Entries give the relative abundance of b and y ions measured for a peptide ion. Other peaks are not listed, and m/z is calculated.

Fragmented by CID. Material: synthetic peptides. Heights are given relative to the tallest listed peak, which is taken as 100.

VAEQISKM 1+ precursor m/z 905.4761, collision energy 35
(278.153,4) = y(2)
(300.155,16) = b(3)
(365.185,23) = y(3)
(428.214,50) = b(4)
(478.269,24) = y(4)
(541.298,100) = b(5)
(606.328,31) = y(5)
(628.330,44) = b(6)
(735.371,32) = y(6)
(756.425,60) = b(7)
(806.408,8) = y(7)

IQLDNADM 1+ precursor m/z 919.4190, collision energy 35
(355.234,5) = b(3)
(450.165,6) = y(4)
(470.261,11) = b(4)
(565.192,7) = y(5)
(584.304,14) = b(5)
(655.341,62) = b(6)
(678.276,64) = y(6)
(770.368,100) = b(7)
(806.335,6) = y(7)

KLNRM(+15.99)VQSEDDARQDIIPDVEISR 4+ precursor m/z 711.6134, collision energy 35
(262.151,1) = y(2)
(325.180,1) = b(8) 3+
(375.235,7) = y(3)
(408.217,55) = y(7) 2+
(443.750,4) = b(7) 2+
(464.759,3) = y(8) 2+
(487.266,2) = b(8) 2+
(504.278,9) = y(4)
(521.301,2) = y(9) 2+
(551.787,4) = b(9) 2+
(563.278,1) = b(14) 3+
(581.295,2) = y(15) 3+
(601.620,69) = b(15) 3+
(603.346,30) = y(5)
(609.301,5) = b(10) 2+
(624.310,2) = y(16) 3+
(639.315,21) = b(16) 3+
(659.366,3) = b(5)
(666.814,54) = b(11) 2+
(677.009,43) = b(17) 3+
(696.006,42) = y(18) 3+
(702.333,4) = b(12) 2+
(718.373,11) = y(6)
(747.702,5) = b(19) 3+
(756.412,75) = y(13) 2+
(758.434,3) = b(6)
(780.725,3) = b(20) 3+
(813.926,9) = y(14) 2+
(815.426,100) = y(7)
(823.739,3) = b(21) 3+
(830.075,2) = y(21) 3+
(861.434,3) = b(22) 3+
(868.089,7) = y(22) 3+
(871.439,4) = y(15) 2+
(886.493,2) = b(7)
(901.926,15) = b(15) 2+
(905.784,31) = y(23) 3+
(928.510,6) = y(8)
(935.961,5) = y(16) 2+
(958.468,75) = b(16) 2+
(979.477,14) = y(17) 2+
(1015.010,83) = b(17) 2+
(1041.594,7) = y(9)
(1043.506,3) = y(18) 2+

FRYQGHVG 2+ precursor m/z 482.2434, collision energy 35
(175.108,4) = y(2)
(304.177,1) = b(2)
(312.167,1) = y(3)
(369.188,3) = y(4)
(395.193,100) = b(6) 2+
(444.727,79) = b(7) 2+
(467.240,1) = b(3)
(595.299,4) = b(4)
(652.320,5) = b(5)
(660.310,2) = y(6)
(789.379,23) = b(6)

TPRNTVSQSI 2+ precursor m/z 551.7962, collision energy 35
(199.108,3) = b(2)
(219.134,30) = y(2)
(285.653,2) = b(5) 2+
(347.193,8) = y(3)
(355.209,5) = b(3)
(378.704,3) = b(7) 2+
(434.225,55) = y(4)
(442.733,16) = b(8) 2+
(469.252,8) = b(4)
(486.249,73) = b(9) 2+
(501.272,5) = y(9) 2+
(533.293,19) = y(5)
(570.299,7) = b(5)
(634.341,1) = y(6)
(669.368,100) = b(6)
(748.384,4) = y(7)
(756.400,26) = b(7)
(884.458,57) = b(8)
(904.485,1) = y(8)
(971.490,7) = b(9)

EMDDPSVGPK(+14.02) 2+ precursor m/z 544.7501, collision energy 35
(258.181,4) = y(2)
(261.090,3) = b(2)
(299.682,7) = y(6) 2+
(315.203,65) = y(3)
(357.195,2) = y(7) 2+
(414.271,14) = y(4)
(491.144,4) = b(4)
(501.303,8) = y(5)
(588.197,2) = b(5)
(598.356,100) = y(6)
(675.229,2) = b(6)
(713.383,10) = y(7)
(774.297,2) = b(7)
(828.410,17) = y(8)

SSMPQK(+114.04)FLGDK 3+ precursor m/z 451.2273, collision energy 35
(147.113,4) = y(1)
(175.071,7) = b(2)
(290.160,1) = y(5) 2+
(306.112,1) = b(3)
(319.161,13) = y(3)
(387.184,4) = b(6) 2+
(403.165,2) = b(4)
(411.229,12) = y(6) 2+
(432.245,20) = y(4)
(460.718,2) = b(7) 2+
(475.259,1) = y(7) 2+
(517.260,6) = b(8) 2+
(523.785,65) = y(8) 2+
(531.223,4) = b(5)
(545.771,1) = b(9) 2+
(579.314,12) = y(5)
(589.305,100) = y(9) 2+
(603.285,2) = b(10) 2+
(632.821,6) = y(10) 2+
(773.361,1) = b(6)

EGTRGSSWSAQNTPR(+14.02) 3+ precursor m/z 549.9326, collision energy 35
(187.071,1) = b(2)
(189.135,3) = y(1)
(286.187,22) = y(2)
(288.119,1) = b(3)
(315.172,14) = y(5) 2+
(350.690,12) = y(6) 2+
(387.235,24) = y(3)
(394.206,12) = y(7) 2+
(431.196,8) = b(8) 2+
(444.220,1) = b(4)
(474.712,16) = b(9) 2+
(487.246,11) = y(8) 2+
(501.242,100) = b(5)
(510.231,28) = b(10) 2+
(530.762,5) = y(9) 2+
(574.278,44) = y(10) 2+
(588.274,2) = b(6)
(602.789,2) = y(11) 2+
(629.337,54) = y(5)
(631.281,24) = b(12) 2+
(675.306,4) = b(7)
(681.805,17) = b(13) 2+
(700.374,20) = y(6)
(730.332,1) = b(14) 2+
(731.363,2) = y(13) 2+
(787.406,11) = y(7)
(861.385,13) = b(8)
(948.417,9) = b(9)
(1019.454,7) = b(10)

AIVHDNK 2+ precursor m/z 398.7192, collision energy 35
(147.113,38) = y(1)
(185.128,16) = b(2)
(211.132,2) = b(4) 2+
(257.124,2) = y(4) 2+
(261.156,45) = y(2)
(268.645,5) = b(5) 2+
(284.197,12) = b(3)
(306.659,5) = y(5) 2+
(325.666,9) = b(6) 2+
(363.201,8) = y(6) 2+
(376.183,32) = y(3)
(421.256,3) = b(4)
(513.242,8) = y(4)
(536.283,46) = b(5)
(612.310,1) = y(5)
(650.326,100) = b(6)

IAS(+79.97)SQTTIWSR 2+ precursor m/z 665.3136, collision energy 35
(262.151,19) = y(2)
(352.127,5) = b(3)
(439.159,3) = b(4)
(448.230,100) = y(3)
(489.754,1) = y(8) 2+
(561.314,31) = y(4)
(567.217,25) = b(5)
(573.253,4) = y(9) 2+
(608.772,5) = y(10) 2+
(763.410,41) = y(6)
(769.313,4) = b(7)
(882.397,7) = b(8)
(891.468,11) = y(7)
(978.500,11) = y(8)
(1068.476,5) = b(9)
(1145.499,15) = y(9)
(1155.508,2) = b(10)
(1216.536,1) = y(10)

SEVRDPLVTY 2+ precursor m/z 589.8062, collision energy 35
(182.081,5) = y(1)
(283.129,58) = y(2)
(382.197,4) = y(3)
(448.745,6) = b(8) 2+
(472.251,3) = b(4)
(481.769,2) = y(8) 2+
(499.269,65) = b(9) 2+
(707.361,1) = y(6)
(797.415,10) = b(7)
(863.462,1) = y(7)
(896.484,100) = b(8)
(962.531,2) = y(8)
(997.531,8) = b(9)

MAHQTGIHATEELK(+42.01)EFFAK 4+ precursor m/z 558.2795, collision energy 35
(218.150,3) = y(2)
(256.647,1) = y(4) 2+
(292.810,3) = b(8) 3+
(321.168,2) = y(5) 2+
(365.218,6) = y(3)
(393.185,1) = b(11) 3+
(406.221,29) = y(6) 2+
(428.555,2) = y(10) 3+
(436.200,6) = b(12) 3+
(438.711,2) = b(8) 2+
(452.234,2) = y(11) 3+
(462.763,20) = y(7) 2+
(474.229,6) = b(9) 2+
(497.921,1) = y(12) 3+
(512.287,19) = y(4)
(524.753,20) = b(10) 2+
(527.284,2) = y(8) 2+
(530.596,100) = b(14) 3+
(535.615,3) = y(13) 3+
(573.610,11) = b(15) 3+
(588.305,1) = y(15) 3+
(589.275,7) = b(11) 2+
(622.633,12) = b(16) 3+
(626.271,1) = b(6)
(630.991,6) = y(16) 3+
(641.329,72) = y(5)
(642.330,24) = y(10) 2+
(653.796,85) = b(12) 2+
(671.656,9) = b(17) 3+
(676.678,2) = y(17) 3+
(677.848,3) = y(11) 2+
(695.335,16) = b(18) 3+
(700.357,2) = y(18) 3+
(710.338,39) = b(13) 2+
(739.356,2) = b(7)
(746.378,1) = y(12) 2+
(795.391,11) = b(14) 2+
(811.435,23) = y(6)
(831.430,1) = y(14) 2+
(859.912,9) = b(15) 2+
(924.519,1) = y(7)
(933.446,6) = b(16) 2+
(945.983,2) = y(16) 2+

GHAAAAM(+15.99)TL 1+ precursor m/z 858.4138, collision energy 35
(266.125,5) = b(3)
(337.162,9) = b(4)
(380.185,7) = y(3)
(408.199,28) = b(5)
(451.222,14) = y(4)
(479.236,65) = b(6)
(522.259,5) = y(5)
(593.296,13) = y(6)
(626.271,97) = b(7)
(664.333,34) = y(7)
(727.319,100) = b(8)
(801.392,7) = y(8)